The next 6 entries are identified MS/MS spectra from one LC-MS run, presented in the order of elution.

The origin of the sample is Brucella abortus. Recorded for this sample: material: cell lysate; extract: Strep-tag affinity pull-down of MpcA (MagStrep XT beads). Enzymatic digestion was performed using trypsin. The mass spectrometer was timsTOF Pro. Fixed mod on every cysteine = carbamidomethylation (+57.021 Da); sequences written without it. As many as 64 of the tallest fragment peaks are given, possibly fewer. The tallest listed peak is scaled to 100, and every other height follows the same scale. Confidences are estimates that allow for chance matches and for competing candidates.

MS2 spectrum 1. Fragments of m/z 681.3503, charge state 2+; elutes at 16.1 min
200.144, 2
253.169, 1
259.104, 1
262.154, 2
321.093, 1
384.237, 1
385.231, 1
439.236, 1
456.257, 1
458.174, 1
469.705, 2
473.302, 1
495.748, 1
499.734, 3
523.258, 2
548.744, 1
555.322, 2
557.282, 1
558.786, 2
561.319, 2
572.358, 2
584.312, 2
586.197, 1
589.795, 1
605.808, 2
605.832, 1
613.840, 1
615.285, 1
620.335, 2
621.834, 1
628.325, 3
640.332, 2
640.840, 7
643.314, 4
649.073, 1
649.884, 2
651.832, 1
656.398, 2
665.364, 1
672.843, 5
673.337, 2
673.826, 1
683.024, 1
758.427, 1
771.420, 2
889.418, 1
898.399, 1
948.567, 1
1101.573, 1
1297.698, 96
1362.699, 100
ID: RLNSGDM[Oxidation]VANLR - very likely
PTMs: oxidation on M7
Theoretical neutral mass: 1360.6881 Da
Precursor mass error: -1.5 ppm
Explained intensity: 6%
Observed mass: 1360.686 Da
Residues the ladder does not order: R1-N3, S4-D6, A9-R12
Assignments: 253.169 b_2-17, 384.237 b_3, 456.257 y_4-17, 555.322 y_5-17, 572.358 y_5, 643.314 b_6, 672.843 precursor-17(2+), 889.418 b_8

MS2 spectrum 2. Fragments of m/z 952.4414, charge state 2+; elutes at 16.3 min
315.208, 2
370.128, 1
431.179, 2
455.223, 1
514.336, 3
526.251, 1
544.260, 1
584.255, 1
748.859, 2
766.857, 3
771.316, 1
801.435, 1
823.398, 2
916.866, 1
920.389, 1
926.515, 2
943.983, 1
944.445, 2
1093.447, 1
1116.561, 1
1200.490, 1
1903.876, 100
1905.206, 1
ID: EELTAEDEDAASEAKPAK - very likely
PTMs: none
Theoretical neutral mass: 1902.8694 Da
Precursor mass error: -0.6 ppm
Explained intensity: 86%
Observed mass: 1902.868 Da
Residues the ladder does not order: T4-A5, E6-D7, E8-A10, A11-E13, A14-K15, P16-K18
Assignments: 315.208 y_3, 514.336 y_5, 526.251 b_5-18, 544.260 b_5, 766.857 y_15(2+), 801.435 y_8, 823.398 y_16(2+), 1116.561 y_11, 1903.876 precursor

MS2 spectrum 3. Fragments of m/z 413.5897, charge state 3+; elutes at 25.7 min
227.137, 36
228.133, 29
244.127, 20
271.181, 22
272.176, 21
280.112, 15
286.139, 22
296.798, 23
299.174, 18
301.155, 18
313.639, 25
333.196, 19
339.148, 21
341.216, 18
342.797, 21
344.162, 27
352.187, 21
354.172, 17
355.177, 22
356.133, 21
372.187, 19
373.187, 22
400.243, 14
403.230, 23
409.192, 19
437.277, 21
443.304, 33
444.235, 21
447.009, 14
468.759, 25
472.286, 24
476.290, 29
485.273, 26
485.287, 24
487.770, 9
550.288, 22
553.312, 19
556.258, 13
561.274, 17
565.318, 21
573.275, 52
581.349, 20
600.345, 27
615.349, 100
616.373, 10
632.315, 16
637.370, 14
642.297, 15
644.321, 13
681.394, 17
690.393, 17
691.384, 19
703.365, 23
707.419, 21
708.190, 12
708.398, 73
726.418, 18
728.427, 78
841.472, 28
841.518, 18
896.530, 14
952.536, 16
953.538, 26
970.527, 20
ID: VAVQLLGDKAPK - very likely
PTMs: none
Theoretical neutral mass: 1237.7394 Da
Precursor mass error: +6.3 ppm
Explained intensity: 27%
Observed mass: 1237.747 Da
Residues the ladder does not order: V1-V3, G7-D8, K9-K12
Assignments: 227.137 y_2-17, 286.139 internal LGD, 299.174 y_6-18(2+), 301.155 internal GDK, 372.187 internal GDKA, 443.304 y_4, 476.290 y_9-18(2+), 485.287 y_9(2+), 615.349 y_6, 728.427 y_7, 841.518 y_8, 952.536 y_9-17

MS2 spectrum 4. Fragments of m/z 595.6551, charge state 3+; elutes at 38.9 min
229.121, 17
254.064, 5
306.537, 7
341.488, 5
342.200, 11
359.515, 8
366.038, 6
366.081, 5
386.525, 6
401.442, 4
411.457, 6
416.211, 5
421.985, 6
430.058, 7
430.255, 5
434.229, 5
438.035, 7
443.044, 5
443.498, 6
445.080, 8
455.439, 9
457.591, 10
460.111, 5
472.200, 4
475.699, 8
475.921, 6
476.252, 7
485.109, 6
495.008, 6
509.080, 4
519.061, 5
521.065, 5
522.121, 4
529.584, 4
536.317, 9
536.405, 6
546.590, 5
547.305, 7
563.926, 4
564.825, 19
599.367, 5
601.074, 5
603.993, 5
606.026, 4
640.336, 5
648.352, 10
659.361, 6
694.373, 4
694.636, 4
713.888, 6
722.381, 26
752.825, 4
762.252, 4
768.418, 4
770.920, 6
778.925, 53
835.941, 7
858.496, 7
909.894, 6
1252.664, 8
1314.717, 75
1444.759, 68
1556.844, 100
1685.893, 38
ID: VEIEWGGRPLTLETGK - near certain
PTMs: none
Theoretical neutral mass: 1783.9468 Da
Precursor mass error: -1.9 ppm
Explained intensity: 52%
Observed mass: 1783.943 Da
Residues the ladder does not order: G7-R8, P9-L10, E13-K16
Assignments: 229.121 b_2, 342.200 b_3, 416.211 y_4-18, 434.229 y_4, 536.317 y_10(2+), 547.305 y_5, 564.825 y_11(2+), 648.352 y_6, 722.381 y_13(2+), 778.925 y_14(2+), 858.496 y_8, 1314.717 y_12, 1556.844 y_14, 1685.893 y_15

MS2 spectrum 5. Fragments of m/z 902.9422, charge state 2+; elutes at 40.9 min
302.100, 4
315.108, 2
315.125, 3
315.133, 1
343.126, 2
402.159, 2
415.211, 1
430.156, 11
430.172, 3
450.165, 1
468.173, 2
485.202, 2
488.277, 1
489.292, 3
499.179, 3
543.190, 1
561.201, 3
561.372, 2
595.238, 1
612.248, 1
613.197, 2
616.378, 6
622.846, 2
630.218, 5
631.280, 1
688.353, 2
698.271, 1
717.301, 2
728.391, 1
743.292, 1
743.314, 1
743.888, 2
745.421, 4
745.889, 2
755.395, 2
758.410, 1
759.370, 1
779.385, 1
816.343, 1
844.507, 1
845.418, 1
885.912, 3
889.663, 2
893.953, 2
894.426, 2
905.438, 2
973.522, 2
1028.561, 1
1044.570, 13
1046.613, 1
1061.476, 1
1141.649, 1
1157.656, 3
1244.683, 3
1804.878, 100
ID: DADQMSIAEVEKELAR - near certain
PTMs: none
Theoretical neutral mass: 1803.8673 Da
Precursor mass error: +1.4 ppm
Explained intensity: 75%
Observed mass: 1803.870 Da
Residues the ladder does not order: A2-D3, E9-V10, E13-R16
Assignments: 302.100 b_3, 402.159 a_4, 430.156 b_4, 488.277 y_4, 543.190 b_5-18, 561.201 b_5, 616.378 y_5, 622.846 y_11(2+), 630.218 b_6-18, 688.353 y_12(2+), 728.391 y_6-17, 743.292 b_7-18, 743.888 y_13-17(2+), 745.421 y_6, 845.418 y_15(2+), 893.953 precursor-18(2+), 894.426 precursor-17(2+), 973.522 y_8, 1044.570 y_9, 1157.656 y_10, 1244.683 y_11, 1804.878 precursor

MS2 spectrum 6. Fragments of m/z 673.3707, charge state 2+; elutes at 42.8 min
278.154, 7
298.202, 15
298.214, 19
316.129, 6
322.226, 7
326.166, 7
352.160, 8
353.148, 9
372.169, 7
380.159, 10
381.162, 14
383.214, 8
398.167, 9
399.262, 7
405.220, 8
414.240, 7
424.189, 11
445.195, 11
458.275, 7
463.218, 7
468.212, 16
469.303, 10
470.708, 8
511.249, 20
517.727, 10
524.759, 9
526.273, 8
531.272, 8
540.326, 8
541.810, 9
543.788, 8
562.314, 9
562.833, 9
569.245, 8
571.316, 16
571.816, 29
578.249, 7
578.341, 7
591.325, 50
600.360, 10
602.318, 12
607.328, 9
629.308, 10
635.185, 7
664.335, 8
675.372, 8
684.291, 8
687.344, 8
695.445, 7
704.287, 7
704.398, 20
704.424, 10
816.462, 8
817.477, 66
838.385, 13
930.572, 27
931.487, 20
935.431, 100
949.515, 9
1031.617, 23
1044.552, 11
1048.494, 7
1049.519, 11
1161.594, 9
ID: EGQTLLIIEAMK - near certain
PTMs: none
Theoretical neutral mass: 1344.7323 Da
Precursor mass error: -4.0 ppm
Explained intensity: 27%
Observed mass: 1344.727 Da
Residues the ladder does not order: E1-Q3, I8-A10, M11-K12
Assignments: 278.154 y_2, 398.167 b_4-18, 469.303 internal LIIE, 511.249 b_5-18, 591.325 y_5, 704.398 y_6, 817.477 y_7, 930.572 y_8, 1031.617 y_9